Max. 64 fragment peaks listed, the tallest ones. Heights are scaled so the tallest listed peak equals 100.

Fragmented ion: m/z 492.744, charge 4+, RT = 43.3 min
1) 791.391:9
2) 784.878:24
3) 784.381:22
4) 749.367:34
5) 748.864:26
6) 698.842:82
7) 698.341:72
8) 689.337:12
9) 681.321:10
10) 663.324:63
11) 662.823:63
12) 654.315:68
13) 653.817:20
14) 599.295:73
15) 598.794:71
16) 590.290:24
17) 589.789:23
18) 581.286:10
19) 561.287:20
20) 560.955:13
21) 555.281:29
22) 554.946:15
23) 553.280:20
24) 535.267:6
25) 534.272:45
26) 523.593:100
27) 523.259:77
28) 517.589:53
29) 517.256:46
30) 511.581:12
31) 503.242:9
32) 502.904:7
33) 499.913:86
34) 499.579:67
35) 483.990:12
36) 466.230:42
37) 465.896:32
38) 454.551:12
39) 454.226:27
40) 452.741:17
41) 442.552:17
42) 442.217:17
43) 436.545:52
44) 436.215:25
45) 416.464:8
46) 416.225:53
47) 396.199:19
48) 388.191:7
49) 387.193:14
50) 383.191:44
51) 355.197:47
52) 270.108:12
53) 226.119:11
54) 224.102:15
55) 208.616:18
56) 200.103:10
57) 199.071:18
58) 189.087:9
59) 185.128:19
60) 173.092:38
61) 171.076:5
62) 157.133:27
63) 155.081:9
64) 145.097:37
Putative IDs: {"ESALATAQQ(deam)YLHTHPSGR": 0.95, "ESALATAQ(deam)QYLHTHPSGR": 0.05}
The fragments leave the site open.
Monoisotopic mass: 1966.9497 Da | Bond coverage: 11 of 17 | Neutral mass: 1966.947 Da | Order taken from the database: E1-A3, H12-T13, P15-R18
Fragment matches, taking the likeliest candidate:
1) 791.391:9 y(7)
2) 784.878:24 y(14)^2 M+1
3) 784.381:22 y(14)^2
4) 749.367:34 y(13)^2 M+1
5) 748.864:26 y(13)^2
6) 698.842:82 y(12)^2 M+1
7) 698.341:72 y(12)^2
8) 689.337:12 y(12)-18^2
9) 681.321:10 ?
10) 663.324:63 y(11)^2 M+1
11) 662.823:63 y(11)^2
12) 654.315:68 y(11)-17^2
13) 653.817:20 y(11)-18^2
14) 599.295:73 y(10)^2 M+1
15) 598.794:71 y(10)^2
16) 590.290:24 y(10)-18^2 M+1
17) 589.789:23 y(10)-18^2
18) 581.286:10 ?
19) 561.287:20 y(15)^3 M+1
20) 560.955:13 y(15)^3
21) 555.281:29 b(6)-18
22) 554.946:15 ?
23) 553.280:20 y(5)
24) 535.267:6 ?
25) 534.272:45 y(9)^2
26) 523.593:100 y(14)^3 M+1
27) 523.259:77 y(14)^3
28) 517.589:53 ?
29) 517.256:46 ?
30) 511.581:12 ?
31) 503.242:9 ?
32) 502.904:7 ?
33) 499.913:86 y(13)^3 M+1
34) 499.579:67 y(13)^3
35) 483.990:12 ?
36) 466.230:42 y(12)^3 M+1
37) 465.896:32 y(12)^3
38) 454.551:12 ?
39) 454.226:27 b(5)-18
40) 452.741:17 y(8)^2
41) 442.552:17 y(11)^3 M+1
42) 442.217:17 y(11)^3
43) 436.545:52 ?
44) 436.215:25 ?
45) 416.464:8 ?
46) 416.225:53 y(4)
47) 396.199:19 y(7)^2
48) 388.191:7 ?
49) 387.193:14 y(7)-18^2
50) 383.191:44 b(4)-18
51) 355.197:47 ?
52) 270.108:12 b(3)-18
53) 226.119:11 ?
54) 224.102:15 ?
55) 208.616:18 y(4)^2
56) 200.103:10 y(4)-17^2
57) 199.071:18 b(2)-18
58) 189.087:9 a(2)
59) 185.128:19 internal-AL
60) 173.092:38 internal-AT
61) 171.076:5 ?
62) 157.133:27 internal-AL-28
63) 155.081:9 internal-AT-18
64) 145.097:37 internal-AT-28

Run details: Organism(s): Homo sapiens. enzyme=trypsin. Peptides were fragmented with HCD.